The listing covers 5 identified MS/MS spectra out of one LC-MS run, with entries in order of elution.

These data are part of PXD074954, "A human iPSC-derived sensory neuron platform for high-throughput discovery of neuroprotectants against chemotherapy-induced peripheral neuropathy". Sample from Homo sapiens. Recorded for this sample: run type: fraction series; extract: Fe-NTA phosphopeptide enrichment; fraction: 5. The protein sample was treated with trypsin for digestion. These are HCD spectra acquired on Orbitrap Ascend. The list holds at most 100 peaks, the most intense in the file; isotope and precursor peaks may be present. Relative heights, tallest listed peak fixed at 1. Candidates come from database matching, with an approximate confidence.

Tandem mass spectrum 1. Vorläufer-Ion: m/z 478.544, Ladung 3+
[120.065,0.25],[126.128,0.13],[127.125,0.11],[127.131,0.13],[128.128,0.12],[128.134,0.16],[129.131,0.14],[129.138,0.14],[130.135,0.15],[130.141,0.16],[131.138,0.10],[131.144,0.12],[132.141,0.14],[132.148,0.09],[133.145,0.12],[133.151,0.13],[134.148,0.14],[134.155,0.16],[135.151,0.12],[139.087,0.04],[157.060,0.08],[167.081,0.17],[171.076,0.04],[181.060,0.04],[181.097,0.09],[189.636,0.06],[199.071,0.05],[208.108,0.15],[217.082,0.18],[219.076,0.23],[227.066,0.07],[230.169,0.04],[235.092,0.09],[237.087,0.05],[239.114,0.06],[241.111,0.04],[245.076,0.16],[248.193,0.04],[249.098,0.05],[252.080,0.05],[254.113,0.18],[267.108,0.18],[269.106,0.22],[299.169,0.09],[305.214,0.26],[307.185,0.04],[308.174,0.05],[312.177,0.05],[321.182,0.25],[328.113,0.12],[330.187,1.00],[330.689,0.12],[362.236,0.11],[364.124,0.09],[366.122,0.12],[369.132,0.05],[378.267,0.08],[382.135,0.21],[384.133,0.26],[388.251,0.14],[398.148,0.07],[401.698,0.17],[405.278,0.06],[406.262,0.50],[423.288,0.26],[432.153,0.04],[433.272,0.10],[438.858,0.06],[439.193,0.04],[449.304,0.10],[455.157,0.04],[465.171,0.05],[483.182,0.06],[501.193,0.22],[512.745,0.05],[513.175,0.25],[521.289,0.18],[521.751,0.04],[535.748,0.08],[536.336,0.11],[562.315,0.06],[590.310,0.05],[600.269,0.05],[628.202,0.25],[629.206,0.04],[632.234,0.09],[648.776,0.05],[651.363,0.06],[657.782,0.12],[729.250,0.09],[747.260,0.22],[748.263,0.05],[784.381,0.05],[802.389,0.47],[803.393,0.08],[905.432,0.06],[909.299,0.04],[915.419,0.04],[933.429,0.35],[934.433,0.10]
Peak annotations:
120.065  y1+
126.128  reporter ion
127.125  reporter ion
127.131  reporter ion
128.128  reporter ion
128.134  reporter ion
129.131  reporter ion
129.138  reporter ion
130.135  reporter ion
130.141  reporter ion
131.138  reporter ion
131.144  reporter ion
132.141  reporter ion
132.148  reporter ion
133.145  reporter ion
133.151  reporter ion
134.148  reporter ion
134.155  reporter ion
135.151  reporter ion
217.082  y2-H2O+
235.092  y2+
305.214  tag ion
364.124  internal HED-H2O
378.267  a1+
382.135  internal HED
384.133  internal DMH
398.148  internal MHE
406.262  b1+
483.182  y4-H2O+
501.193  y4+
513.175  internal DMHE
521.289  b2+
535.748  b7++
562.315  a3+
590.310  b3+
600.269  b8++
632.234  y5+
648.776  b9-H2O++
657.782  b9++
729.250  y6-H2O+
747.260  y6+
748.263  y6+ iso1
784.381  b5-H2O+
802.389  b5+
803.393  b5+ iso1
905.432  a6+
915.419  b6-H2O+
933.429  b6+
934.433  b6+ iso1
Shortlist:
1. [TMTpro]-TDS[Dehydrated]PDMHEDT | 90%
Calculated monoisotopic mass: 1432.6101 Da | Explained intensity: 55%

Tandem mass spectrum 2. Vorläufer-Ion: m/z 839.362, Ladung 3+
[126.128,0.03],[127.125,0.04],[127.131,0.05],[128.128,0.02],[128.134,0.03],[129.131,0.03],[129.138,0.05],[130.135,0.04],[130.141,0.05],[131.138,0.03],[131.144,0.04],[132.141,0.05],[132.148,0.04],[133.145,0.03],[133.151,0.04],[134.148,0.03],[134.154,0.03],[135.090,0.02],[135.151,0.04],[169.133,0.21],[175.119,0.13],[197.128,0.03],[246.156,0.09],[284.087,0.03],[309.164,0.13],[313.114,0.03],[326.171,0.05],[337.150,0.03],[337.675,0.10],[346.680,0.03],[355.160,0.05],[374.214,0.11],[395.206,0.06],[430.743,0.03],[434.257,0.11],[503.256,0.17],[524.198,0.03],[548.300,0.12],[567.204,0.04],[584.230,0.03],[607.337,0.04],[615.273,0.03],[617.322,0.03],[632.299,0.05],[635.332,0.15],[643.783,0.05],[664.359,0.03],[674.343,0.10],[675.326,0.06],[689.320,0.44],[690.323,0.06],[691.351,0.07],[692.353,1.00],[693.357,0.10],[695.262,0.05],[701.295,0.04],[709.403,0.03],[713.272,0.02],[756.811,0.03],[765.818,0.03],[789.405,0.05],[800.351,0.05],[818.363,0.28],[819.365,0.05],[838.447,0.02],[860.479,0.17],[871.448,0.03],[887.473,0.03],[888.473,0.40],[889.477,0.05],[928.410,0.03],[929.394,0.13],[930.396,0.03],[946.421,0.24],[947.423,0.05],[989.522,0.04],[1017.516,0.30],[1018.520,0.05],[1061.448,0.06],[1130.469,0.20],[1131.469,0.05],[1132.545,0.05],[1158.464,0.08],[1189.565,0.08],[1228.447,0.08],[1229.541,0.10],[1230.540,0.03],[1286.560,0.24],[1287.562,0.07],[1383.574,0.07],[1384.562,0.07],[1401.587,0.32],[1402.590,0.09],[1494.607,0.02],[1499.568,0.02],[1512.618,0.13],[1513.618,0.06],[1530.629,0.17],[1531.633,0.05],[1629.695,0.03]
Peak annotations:
126.128  reporter ion
127.125  reporter ion
127.131  reporter ion
128.128  reporter ion
128.134  reporter ion
129.131  reporter ion
129.138  reporter ion
130.135  reporter ion
130.141  reporter ion
131.138  reporter ion
131.144  reporter ion
132.141  reporter ion
132.148  reporter ion
133.145  reporter ion
133.151  reporter ion
134.148  reporter ion
134.154  reporter ion
135.151  reporter ion
169.133  internal PV-CO
175.119  y1+
197.128  internal PV
246.156  y2+
326.171  internal PVE
374.214  y3+
434.257  b1+
503.256  y4+
548.300  b2+
607.337  a3+
615.273  y5-NH3+
617.322  b3-H2O+
632.299  y5+
635.332  b3+
643.783  y12-H3PO4++
664.359  a4+
674.343  b4-H2O+
675.326  b4-NH3+
689.320  y6+
690.323  y6+ iso1
692.353  b4+
693.357  b4+ iso1
701.295  y13-H3PO4++
765.818  y14-H3PO4++
789.405  b5+
800.351  y7-H2O+
818.363  y7+
819.365  y7+ iso1
860.479  a6+
871.448  b6-NH3+
888.473  b6+
889.477  b6+ iso1
928.410  y8-H2O+
929.394  y8-NH3+
930.396  y8-NH3+ iso1
946.421  y8+
947.423  y8+ iso1
989.522  a7+
1017.516  b7+
1018.520  b7+ iso1
1061.448  y9+
1130.469  y10-H3PO4+
1131.469  y10-H3PO4+ iso1
1132.545  b8+
1189.565  b9+
1228.447  y10+
1229.541  y11-H3PO4+
1230.540  y11-H3PO4+ iso1
1286.560  y12-H3PO4+
1287.562  y12-H3PO4+ iso1
1401.587  y13-H3PO4+
1402.590  y13-H3PO4+ iso1
1499.568  y13+
1530.629  y14-H3PO4+
1531.633  y14-H3PO4+ iso1
1629.695  y15-H3PO4+
Shortlist:
1. [TMTpro]-ENSGPVEN[Deamidated]GVS[Phospho]DQEGEEQAR | 90%
Calculated monoisotopic mass: 2515.0672 Da | Explained intensity: 86%

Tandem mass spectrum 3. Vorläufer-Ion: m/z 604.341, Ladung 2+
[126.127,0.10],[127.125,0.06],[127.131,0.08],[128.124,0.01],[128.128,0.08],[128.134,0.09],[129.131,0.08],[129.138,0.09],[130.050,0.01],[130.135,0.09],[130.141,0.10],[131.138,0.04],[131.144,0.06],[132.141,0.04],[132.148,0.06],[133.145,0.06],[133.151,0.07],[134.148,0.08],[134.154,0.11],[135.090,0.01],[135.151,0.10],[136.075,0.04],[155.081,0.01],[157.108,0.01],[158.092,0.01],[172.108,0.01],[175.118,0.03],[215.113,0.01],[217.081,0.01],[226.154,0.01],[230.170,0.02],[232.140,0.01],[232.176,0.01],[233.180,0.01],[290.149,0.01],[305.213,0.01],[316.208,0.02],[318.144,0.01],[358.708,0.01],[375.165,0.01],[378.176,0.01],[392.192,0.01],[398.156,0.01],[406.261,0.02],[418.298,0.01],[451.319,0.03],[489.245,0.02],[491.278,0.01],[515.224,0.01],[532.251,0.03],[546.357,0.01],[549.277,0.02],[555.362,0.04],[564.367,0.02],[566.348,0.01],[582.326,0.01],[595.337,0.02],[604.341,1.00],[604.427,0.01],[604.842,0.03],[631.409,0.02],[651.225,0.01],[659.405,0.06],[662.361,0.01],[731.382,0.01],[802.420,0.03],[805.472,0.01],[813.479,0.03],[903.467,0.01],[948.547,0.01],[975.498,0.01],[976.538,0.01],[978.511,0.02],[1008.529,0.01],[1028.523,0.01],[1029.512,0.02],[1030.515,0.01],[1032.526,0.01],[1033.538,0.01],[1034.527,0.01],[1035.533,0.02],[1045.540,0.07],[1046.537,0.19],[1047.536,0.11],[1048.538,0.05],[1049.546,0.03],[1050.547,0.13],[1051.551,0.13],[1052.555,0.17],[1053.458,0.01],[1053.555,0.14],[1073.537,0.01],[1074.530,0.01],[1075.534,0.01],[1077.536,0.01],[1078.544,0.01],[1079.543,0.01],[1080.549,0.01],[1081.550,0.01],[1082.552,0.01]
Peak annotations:
126.127  reporter ion
127.125  reporter ion
127.131  reporter ion
128.124  reporter ion
128.128  reporter ion
128.134  reporter ion
129.131  reporter ion
129.138  reporter ion
130.135  reporter ion
130.141  reporter ion
131.138  reporter ion
131.144  reporter ion
132.141  reporter ion
132.148  reporter ion
133.145  reporter ion
133.151  reporter ion
134.148  reporter ion
134.154  reporter ion
135.151  reporter ion
136.075  imm Y
157.108  y1-H2O+
158.092  y1-NH3+
175.118  y1+
215.113  y2-NH3+
232.140  y2+
305.213  tag ion
318.144  internal PGY
375.165  internal PGYG
378.176  y3-NH3+
406.261  b1+
532.251  y5-NH3+
549.277  y5+
595.337  prec-H2O++
604.341  prec++
604.842  prec++ iso1
631.409  a4+
659.405  b4+
662.361  y6+
731.382  y7+
802.420  y8+
813.479  b6+
948.547  a7+
976.538  b7+
Shortlist:
1. [TMTpro]-TAS[Dehydrated]LPGYGR | 90%
Calculated monoisotopic mass: 1206.6682 Da | Explained intensity: 65%

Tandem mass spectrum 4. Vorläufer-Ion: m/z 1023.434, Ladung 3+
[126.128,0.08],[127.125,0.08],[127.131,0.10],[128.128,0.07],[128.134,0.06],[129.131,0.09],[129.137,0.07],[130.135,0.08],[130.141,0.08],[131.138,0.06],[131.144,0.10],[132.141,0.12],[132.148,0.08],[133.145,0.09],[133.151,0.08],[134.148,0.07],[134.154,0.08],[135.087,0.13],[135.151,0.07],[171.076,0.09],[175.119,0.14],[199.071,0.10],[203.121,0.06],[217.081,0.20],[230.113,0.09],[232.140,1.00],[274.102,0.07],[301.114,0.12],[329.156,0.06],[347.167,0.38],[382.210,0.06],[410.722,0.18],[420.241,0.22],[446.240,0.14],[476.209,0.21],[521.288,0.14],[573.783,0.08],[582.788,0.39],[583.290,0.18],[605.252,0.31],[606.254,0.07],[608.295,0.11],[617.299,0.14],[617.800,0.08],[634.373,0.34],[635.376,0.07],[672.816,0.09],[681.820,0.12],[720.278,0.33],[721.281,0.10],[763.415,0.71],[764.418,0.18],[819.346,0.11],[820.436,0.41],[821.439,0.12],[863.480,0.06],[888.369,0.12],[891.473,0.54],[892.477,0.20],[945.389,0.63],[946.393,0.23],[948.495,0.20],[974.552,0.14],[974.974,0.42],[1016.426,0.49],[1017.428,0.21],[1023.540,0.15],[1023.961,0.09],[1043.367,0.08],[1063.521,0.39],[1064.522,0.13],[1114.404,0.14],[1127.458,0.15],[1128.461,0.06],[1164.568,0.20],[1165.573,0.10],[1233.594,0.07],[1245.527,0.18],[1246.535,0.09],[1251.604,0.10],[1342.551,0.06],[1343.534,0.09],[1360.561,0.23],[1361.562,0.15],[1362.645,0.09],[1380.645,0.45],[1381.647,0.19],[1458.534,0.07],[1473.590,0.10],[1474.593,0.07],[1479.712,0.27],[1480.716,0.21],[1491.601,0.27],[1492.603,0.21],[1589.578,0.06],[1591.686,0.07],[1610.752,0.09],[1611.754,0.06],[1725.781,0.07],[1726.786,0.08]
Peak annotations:
126.128  reporter ion
127.125  reporter ion
127.131  reporter ion
128.128  reporter ion
128.134  reporter ion
129.131  reporter ion
129.137  reporter ion
130.135  reporter ion
130.141  reporter ion
131.138  reporter ion
131.144  reporter ion
132.141  reporter ion
132.148  reporter ion
133.145  reporter ion
133.151  reporter ion
134.148  reporter ion
134.154  reporter ion
135.151  reporter ion
175.119  y1+
199.071  internal DT-H2O
217.081  internal DT
230.113  internal TQ
232.140  y2+
274.102  internal GDT
301.114  internal GAGD
329.156  y3-H2O+
347.167  y3+
420.241  b1+
476.209  y4+
521.288  b2+
605.252  y5+
606.254  y5+ iso1
634.373  b3+
635.376  b3+ iso1
720.278  y6+
721.281  y6+ iso1
763.415  b4+
764.418  b4+ iso1
819.346  y7+
820.436  b5+
821.439  b5+ iso1
863.480  a6+
888.369  y8-H3PO4+
891.473  b6+
892.477  b6+ iso1
945.389  y9-H3PO4+
946.393  y9-H3PO4+ iso1
948.495  b7+
1016.426  y10-H3PO4+
1017.428  y10-H3PO4+ iso1
1043.367  y9+
1063.521  b8+
1064.522  b8+ iso1
1114.404  y10+
1164.568  b9+
1165.573  b9+ iso1
1233.594  b10-H2O+
1245.527  y12-H3PO4+
1246.535  y12-H3PO4+ iso1
1251.604  b10+
1360.561  y13-H3PO4+
1361.562  y13-H3PO4+ iso1
1362.645  b11-H2O+
1380.645  b11+
1381.647  b11+ iso1
1458.534  y13+
1479.712  b12+
1480.716  b12+ iso1
1491.601  y14-H3PO4+
1492.603  y14-H3PO4+ iso1
1589.578  y14+
1610.752  b13+
1611.754  b13+ iso1
1725.781  b14+
1726.786  b14+ iso1
Shortlist:
1. [TMTpro]-DTLEGAGDTSEVMDTQAGS[Phospho]VDEEN[Deamidated]GR | 90%
Calculated monoisotopic mass: 3067.2774 Da | Explained intensity: 81%

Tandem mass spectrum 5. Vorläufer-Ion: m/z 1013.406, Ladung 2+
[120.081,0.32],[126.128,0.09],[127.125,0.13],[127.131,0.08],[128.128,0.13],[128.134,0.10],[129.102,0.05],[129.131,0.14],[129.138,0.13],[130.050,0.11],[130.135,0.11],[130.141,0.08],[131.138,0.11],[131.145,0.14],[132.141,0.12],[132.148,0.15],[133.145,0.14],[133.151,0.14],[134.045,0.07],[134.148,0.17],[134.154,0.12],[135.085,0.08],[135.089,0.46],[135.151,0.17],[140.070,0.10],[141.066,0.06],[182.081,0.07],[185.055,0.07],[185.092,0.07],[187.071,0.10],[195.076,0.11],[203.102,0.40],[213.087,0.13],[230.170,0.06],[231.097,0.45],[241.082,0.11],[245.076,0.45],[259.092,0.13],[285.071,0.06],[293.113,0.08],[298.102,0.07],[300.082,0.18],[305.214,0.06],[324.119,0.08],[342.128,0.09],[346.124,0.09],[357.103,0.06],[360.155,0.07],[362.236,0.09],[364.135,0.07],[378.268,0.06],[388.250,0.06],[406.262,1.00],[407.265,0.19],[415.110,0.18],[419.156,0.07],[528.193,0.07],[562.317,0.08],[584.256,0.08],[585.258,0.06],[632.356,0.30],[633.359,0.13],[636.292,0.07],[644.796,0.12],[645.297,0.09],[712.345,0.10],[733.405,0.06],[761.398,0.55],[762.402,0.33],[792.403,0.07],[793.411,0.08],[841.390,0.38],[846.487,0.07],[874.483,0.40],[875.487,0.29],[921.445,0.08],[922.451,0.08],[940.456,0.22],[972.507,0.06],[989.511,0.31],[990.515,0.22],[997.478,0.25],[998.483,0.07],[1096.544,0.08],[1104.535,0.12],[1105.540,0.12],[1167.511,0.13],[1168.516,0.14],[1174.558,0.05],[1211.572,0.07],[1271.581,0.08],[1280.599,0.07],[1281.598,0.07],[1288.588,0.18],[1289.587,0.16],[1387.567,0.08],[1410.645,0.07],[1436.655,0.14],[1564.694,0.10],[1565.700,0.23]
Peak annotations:
120.081  imm F
126.128  reporter ion
127.125  reporter ion
127.131  reporter ion
128.128  reporter ion
128.134  reporter ion
129.131  reporter ion
129.138  reporter ion
130.135  reporter ion
130.141  reporter ion
131.138  reporter ion
131.145  reporter ion
132.141  reporter ion
132.148  reporter ion
133.145  reporter ion
133.151  reporter ion
134.148  reporter ion
134.154  reporter ion
135.151  reporter ion
245.076  y2-H2O+
305.214  tag ion
346.124  y3-H2O+
364.135  y3+
378.268  a1+
406.262  b1+
407.265  b1+ iso1
584.256  internal PEELD
585.258  internal PEELD iso1
632.356  b3+
633.359  b3+ iso1
733.405  a4+
761.398  b4+
762.402  b4+ iso1
846.487  a5+
874.483  b5+
875.487  b5+ iso1
989.511  b6+
990.515  b6+ iso1
1104.535  b7+
1105.540  b7+ iso1
1288.588  b9-H3PO4+
1289.587  b9-H3PO4+ iso1
1564.694  b11-H3PO4+
Shortlist:
1. [TMTpro]-TPEELDDS[Phospho]DFETED | 99%
Calculated monoisotopic mass: 2024.7948 Da | Explained intensity: 54%